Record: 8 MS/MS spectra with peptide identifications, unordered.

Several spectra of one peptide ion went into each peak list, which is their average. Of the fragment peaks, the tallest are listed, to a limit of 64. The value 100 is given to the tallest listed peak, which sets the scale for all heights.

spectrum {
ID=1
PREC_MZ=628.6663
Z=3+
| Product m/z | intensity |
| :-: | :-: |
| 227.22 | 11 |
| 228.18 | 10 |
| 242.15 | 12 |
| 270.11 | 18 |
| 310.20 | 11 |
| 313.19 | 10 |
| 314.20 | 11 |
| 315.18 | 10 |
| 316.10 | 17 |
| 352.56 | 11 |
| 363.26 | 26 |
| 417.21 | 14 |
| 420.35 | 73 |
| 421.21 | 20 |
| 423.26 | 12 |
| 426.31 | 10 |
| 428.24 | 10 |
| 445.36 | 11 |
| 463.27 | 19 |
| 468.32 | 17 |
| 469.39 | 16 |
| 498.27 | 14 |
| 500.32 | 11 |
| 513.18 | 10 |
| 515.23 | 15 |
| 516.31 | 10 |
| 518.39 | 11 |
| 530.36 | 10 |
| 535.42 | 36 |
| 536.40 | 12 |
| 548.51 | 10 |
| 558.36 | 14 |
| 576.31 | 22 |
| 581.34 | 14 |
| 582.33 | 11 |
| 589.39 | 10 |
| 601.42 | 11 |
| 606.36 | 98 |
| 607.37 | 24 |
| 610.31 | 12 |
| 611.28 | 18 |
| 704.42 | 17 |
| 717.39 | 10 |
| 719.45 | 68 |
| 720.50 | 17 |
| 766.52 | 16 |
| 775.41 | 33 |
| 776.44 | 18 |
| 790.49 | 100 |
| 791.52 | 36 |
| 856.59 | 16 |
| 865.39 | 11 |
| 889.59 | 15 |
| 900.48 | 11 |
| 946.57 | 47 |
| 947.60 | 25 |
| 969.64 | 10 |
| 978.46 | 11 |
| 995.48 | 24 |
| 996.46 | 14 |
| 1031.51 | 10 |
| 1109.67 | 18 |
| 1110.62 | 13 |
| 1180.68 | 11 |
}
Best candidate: N[Deamidated]AEFLQAYGVAIADGPL[Label:13C(6)]K [0.99]
Intensity explained: 66%; Protein: Thiol peroxidase (tpx, P0A862)
Ion assignments: 316.10 [b3] | 363.26 [y3] | 420.35 [y4] | 421.21 [y4 isotope] | 445.36 [y9++] | 463.27 [b4] | 498.27 [b9++] | 535.42 [y5] | 536.40 [y5 isotope] | 576.31 [b5] | 589.39 [y6-NH3] | 606.36 [y6] | 607.37 [y6 isotope] | 704.42 [b6] | 719.45 [y7] | 720.50 [y7 isotope] | 775.41 [b7] | 776.44 [b7 isotope] | 790.49 [y8] | 791.52 [y8 isotope] | 889.59 [y9] | 946.57 [y10] | 947.60 [y10 isotope] | 995.48 [b9] | 996.46 [b9 isotope] | 1109.67 [y11] | 1110.62 [y11 isotope] | 1180.68 [y12]

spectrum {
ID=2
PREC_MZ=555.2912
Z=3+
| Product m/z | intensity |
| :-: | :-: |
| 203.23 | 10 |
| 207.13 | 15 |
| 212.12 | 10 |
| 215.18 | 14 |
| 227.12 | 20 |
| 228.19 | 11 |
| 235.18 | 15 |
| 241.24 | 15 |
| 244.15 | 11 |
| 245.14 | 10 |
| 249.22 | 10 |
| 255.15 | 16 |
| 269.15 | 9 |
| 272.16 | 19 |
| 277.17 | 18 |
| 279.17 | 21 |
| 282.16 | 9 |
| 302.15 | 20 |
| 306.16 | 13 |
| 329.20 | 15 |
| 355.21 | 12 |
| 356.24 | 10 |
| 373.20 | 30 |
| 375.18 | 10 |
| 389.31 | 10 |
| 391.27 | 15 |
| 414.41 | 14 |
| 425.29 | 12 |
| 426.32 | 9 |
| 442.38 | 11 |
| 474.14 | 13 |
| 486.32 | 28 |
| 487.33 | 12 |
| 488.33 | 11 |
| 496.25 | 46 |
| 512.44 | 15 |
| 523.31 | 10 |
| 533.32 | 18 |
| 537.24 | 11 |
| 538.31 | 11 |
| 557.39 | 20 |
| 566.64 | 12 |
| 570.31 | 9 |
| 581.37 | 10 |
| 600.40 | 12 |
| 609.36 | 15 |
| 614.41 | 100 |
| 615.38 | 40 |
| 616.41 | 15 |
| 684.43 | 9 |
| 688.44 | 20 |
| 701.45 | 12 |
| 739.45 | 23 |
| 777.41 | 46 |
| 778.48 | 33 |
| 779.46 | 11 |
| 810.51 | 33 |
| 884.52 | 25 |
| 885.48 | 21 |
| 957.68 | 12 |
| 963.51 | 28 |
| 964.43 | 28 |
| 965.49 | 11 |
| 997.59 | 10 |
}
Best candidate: AAYLNPAWYGAITPR [0.99]
Intensity explained: 37%; Protein: Uncharacterized protein YeiB (yeiB, P25747)
Ion assignments: 255.15 [y2-NH3] | 272.16 [y2] | 306.16 [b3] | 355.21 [y3-H2O] | 373.20 [y3] | 389.31 [y7++] | 391.27 [a4] | 486.32 [y4] | 487.33 [y4 isotope] | 533.32 [b5] | 557.39 [y5] | 614.41 [y6] | 615.38 [y6 isotope] | 701.45 [b7] | 777.41 [y7] | 963.51 [y8]

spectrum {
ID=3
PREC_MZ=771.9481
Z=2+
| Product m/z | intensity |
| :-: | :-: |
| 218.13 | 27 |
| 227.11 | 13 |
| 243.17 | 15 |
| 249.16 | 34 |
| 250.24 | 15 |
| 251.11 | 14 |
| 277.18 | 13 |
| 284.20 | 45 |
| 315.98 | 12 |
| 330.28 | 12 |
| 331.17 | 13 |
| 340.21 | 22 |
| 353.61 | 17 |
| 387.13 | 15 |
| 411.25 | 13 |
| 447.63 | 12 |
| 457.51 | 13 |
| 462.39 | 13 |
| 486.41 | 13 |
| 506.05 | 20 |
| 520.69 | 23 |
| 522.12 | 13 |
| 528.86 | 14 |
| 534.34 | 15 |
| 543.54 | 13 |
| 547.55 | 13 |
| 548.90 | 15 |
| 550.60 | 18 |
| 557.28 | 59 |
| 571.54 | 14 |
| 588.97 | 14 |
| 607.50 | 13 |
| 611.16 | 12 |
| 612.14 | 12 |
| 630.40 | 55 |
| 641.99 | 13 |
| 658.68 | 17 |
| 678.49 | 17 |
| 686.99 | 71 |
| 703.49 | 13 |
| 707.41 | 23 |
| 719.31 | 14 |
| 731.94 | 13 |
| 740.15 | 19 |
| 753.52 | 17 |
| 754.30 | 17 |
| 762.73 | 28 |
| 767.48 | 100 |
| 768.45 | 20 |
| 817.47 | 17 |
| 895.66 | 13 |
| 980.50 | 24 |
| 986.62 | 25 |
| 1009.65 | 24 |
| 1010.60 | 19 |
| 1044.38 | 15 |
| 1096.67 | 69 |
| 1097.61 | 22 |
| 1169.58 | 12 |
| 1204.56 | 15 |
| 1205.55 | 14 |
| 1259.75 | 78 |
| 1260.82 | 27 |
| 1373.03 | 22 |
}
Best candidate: AVIYSNKPLPELAK [0.99]
Intensity explained: 49%; Protein: Protease 3 (ptrA, P05458)
Ion assignments: 218.13 [y2] | 284.20 [b3] | 331.17 [y3] | 534.34 [b5] | 548.90 [y10++] | 557.28 [y5] | 630.40 [b6-H2O or y11++] | 686.99 [y12++] | 767.48 [y7] | 768.45 [y7 isotope] | 895.66 [y8] | 986.62 [b9] | 1009.65 [y9] | 1010.60 [y9 isotope] | 1096.67 [y10] | 1097.61 [y10 isotope] | 1259.75 [y11] | 1260.82 [y11 isotope]

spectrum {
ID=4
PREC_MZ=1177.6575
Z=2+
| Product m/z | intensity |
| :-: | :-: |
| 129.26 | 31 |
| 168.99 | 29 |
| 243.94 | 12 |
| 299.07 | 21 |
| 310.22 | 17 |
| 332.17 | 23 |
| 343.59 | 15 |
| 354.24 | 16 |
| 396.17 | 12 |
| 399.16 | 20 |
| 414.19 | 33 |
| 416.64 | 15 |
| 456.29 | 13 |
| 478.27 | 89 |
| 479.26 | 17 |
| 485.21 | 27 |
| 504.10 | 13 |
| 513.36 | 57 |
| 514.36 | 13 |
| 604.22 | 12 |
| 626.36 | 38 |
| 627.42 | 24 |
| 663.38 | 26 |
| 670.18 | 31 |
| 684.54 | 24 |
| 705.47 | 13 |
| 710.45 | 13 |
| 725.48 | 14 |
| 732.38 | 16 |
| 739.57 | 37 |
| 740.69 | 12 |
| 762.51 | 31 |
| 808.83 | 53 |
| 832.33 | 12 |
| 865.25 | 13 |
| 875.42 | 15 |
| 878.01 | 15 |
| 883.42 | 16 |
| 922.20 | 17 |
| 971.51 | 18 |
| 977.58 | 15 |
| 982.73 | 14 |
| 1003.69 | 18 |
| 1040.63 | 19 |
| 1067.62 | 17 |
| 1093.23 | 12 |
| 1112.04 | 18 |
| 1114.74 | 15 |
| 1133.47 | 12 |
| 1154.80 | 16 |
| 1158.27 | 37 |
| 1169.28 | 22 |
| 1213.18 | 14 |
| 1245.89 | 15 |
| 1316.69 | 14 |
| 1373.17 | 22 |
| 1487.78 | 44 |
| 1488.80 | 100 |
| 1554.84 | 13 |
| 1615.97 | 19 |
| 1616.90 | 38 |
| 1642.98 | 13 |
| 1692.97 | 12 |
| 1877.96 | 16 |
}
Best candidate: AVQDVILKN[Deamidated]GALNAAIVGQPAYK [0.95]; else AVQDVILKNGALN[Deamidated]AAIVGQPAYK [0.05]
Intensity explained: 42%; Protein: Bifunctional aldehyde-alcohol dehydrogenase AdhE (adhE, P0A9Q7)
Ion assignments, assuming the first: 129.26 [y1-H2O] | 299.07 [b3] | 310.22 [y2] | 396.17 [b4-H2O] | 414.19 [b4] | 478.27 [y4] | 479.26 [y4 isotope] | 485.21 [a5] | 513.36 [b5] | 514.36 [b5 isotope] | 626.36 [b6] | 663.38 [y6] | 739.57 [b7] | 740.69 [b7 isotope] | 762.51 [y7] | 808.83 [y16++] | 865.25 [y17++] | 875.42 [y8] | 982.73 [b9] | 1487.78 [y15] | 1615.97 [y16]

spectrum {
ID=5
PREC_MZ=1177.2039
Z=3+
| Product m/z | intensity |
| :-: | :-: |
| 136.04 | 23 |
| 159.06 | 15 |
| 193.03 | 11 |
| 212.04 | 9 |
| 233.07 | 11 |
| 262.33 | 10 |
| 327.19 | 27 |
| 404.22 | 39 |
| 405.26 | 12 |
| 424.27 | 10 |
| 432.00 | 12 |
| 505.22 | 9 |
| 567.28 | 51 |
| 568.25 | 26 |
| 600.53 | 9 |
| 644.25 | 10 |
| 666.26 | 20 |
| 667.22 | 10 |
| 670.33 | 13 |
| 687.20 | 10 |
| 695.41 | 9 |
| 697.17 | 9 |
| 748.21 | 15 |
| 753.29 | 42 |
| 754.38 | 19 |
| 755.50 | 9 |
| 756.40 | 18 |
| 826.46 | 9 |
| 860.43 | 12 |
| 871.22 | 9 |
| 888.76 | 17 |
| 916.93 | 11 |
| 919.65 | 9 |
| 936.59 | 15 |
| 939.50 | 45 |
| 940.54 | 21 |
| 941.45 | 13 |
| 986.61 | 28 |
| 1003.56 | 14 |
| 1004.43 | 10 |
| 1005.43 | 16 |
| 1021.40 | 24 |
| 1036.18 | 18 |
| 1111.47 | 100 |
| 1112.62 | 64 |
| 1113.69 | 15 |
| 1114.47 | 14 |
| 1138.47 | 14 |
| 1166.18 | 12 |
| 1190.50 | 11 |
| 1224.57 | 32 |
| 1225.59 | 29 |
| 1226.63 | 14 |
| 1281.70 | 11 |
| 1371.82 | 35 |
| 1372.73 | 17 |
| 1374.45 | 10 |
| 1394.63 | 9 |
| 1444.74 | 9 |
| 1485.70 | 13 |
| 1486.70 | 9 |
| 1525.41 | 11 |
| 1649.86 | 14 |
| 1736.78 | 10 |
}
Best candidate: GYNPNDSWSPYLELSASYNFLGDWSVYGTAR [0.99]
Intensity explained: 57%; Protein: MltA-interacting protein (mipA, P0A908)
Ion assignments: 136.04 [immonium Y] | 159.06 [immonium W] | 193.03 [a2] | 404.22 [y4] | 405.26 [y4 isotope] | 567.28 [y5] | 644.25 [b6-NH3] | 666.26 [y6] | 667.22 [y6 isotope] | 748.21 [b7] | 753.29 [y7] | 754.38 [y7 isotope] | 939.50 [y8] | 940.54 [y8 isotope] | 1021.40 [b9] | 1111.47 [y10] | 1112.62 [y10 isotope] | 1224.57 [y11] | 1225.59 [y11 isotope] | 1371.82 [y12] | 1372.73 [y12 isotope] | 1394.63 [b12] | 1485.70 [y13] | 1486.70 [y13 isotope] | 1736.78 [y30++]

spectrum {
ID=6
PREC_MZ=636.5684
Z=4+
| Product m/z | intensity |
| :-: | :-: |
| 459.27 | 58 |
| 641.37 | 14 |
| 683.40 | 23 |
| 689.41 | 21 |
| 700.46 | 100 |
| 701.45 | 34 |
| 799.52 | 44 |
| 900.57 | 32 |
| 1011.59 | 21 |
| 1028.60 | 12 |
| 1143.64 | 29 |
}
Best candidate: GEVVNAAC[Carbamidomethyl]AVDAGSVDQTVQLGQVR [0.90]
Intensity explained: 94%; Protein: Type-1 fimbrial protein, A chain (fimA, P04128)
Ion assignments: 459.27 [y4] | 641.37 [b7] | 683.40 [y6-NH3] | 700.46 [y6] | 701.45 [y6 isotope] | 799.52 [y7] | 900.57 [y8] | 1011.59 [y9-NH3] | 1028.60 [y9] | 1143.64 [y10]

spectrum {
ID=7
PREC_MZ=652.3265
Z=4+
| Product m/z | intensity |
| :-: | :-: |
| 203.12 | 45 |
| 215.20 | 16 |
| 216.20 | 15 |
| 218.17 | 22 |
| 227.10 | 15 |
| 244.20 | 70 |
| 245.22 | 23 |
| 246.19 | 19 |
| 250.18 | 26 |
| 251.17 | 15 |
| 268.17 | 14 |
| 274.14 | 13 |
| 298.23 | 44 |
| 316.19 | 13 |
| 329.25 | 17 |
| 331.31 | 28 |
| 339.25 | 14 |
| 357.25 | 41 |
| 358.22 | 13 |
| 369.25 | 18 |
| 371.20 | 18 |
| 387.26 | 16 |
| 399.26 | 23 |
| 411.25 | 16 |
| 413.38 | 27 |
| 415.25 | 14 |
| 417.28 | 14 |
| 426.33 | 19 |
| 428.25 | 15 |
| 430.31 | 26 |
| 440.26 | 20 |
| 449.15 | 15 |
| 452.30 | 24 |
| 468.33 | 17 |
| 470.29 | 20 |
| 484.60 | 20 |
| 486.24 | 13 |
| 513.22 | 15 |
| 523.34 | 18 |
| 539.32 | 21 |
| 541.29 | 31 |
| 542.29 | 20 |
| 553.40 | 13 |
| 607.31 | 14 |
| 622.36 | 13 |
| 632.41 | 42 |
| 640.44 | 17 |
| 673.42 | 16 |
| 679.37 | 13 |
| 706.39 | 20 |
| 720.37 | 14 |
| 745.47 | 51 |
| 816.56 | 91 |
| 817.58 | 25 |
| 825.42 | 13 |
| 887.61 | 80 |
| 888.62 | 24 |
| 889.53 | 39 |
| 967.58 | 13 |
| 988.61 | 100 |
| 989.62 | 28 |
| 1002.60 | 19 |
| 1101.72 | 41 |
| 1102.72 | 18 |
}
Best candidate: FMQEAVPEGTGAMAAIIGLDDASIAK [0.90]
Intensity explained: 9%; Protein: Malonyl CoA-acyl carrier protein transacylase (fabD, P0AAI9)
Ion assignments: 218.17 [y2] | 331.31 [y3] | 607.31 [b5] | 706.39 [b6] | 889.53 [y9] | 1002.60 [y10]

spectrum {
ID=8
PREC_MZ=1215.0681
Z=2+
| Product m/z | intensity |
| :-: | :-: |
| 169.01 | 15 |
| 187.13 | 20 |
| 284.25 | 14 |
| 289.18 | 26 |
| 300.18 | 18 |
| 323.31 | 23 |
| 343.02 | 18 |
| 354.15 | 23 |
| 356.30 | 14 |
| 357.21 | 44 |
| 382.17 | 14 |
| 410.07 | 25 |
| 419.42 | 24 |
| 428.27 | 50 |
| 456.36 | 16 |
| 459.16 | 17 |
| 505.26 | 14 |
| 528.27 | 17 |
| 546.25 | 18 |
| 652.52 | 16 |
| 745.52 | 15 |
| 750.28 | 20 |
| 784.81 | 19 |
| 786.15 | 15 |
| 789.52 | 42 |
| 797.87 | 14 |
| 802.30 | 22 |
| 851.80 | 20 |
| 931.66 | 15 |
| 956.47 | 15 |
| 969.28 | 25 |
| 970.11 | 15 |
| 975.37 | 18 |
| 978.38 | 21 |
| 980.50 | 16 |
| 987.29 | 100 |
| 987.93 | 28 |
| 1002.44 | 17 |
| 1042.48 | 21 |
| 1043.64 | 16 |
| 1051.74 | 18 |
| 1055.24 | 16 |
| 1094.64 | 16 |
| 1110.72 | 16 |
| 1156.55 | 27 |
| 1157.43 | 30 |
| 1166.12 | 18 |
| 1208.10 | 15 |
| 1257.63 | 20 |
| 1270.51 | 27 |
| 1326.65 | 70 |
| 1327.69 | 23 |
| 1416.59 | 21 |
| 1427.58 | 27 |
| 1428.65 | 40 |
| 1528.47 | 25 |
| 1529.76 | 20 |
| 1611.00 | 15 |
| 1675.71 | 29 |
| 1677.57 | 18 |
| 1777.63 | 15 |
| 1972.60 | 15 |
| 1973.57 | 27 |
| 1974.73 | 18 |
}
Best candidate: GELGVPVTFTTGLN[Deamidated]YENMSENR [0.98]
Intensity explained: 34%; Protein: Pyrroloquinoline quinone transporter (pqqU, P76115)
Ion assignments: 169.01 [b2-H2O] | 187.13 [b2] | 289.18 [y2] | 300.18 [b3] | 357.21 [b4] | 428.27 [a5] | 456.36 [b5] | 505.26 [y4] | 652.52 [b7] | 750.28 [y6] | 987.29 [y17++] | 1042.48 [y8] | 1043.64 [y8 isotope] | 1157.43 [y9] | 1270.51 [y10] | 1428.65 [y12] | 1529.76 [y13]

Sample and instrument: Sample from Escherichia coli. The experiment used HCD for fragmentation. MS2 resolution: low (0.5 m/z tolerance).